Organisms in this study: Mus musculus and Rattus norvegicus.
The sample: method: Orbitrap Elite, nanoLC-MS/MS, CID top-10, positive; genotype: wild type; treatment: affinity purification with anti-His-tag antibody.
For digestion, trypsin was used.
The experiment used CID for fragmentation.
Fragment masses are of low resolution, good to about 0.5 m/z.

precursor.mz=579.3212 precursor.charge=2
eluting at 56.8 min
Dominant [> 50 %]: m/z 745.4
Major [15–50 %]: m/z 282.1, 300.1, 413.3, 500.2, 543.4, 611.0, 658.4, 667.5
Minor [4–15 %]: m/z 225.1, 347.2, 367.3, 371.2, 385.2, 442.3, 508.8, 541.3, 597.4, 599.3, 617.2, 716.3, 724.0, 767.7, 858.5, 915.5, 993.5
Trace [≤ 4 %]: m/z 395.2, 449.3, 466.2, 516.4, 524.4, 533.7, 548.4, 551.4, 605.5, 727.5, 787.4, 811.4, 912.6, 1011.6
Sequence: [Formyl]-LTGISDPVTVK, probable
Monoisotopic mass: 1156.6340 Da; Bonds covered: 9 of 10; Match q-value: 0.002; Order taken from the database: P7-V8
Annotated peaks: 347.2 y3; 543.4 y5; 658.4 y6; 745.4 y7; 858.5 y8; 915.5 y9; 508.8 y10^2; 300.1 b3; 413.3 b4; 500.2 b5; 811.4 b8; 912.6 b9; 1011.6 b10; 727.5 y7-18; 449.3 y9-18^2; 225.1 b2-18; 282.1 b3-18; 395.2 b4-18; 597.4 b6-18; 993.5 b10-18; 385.2 a4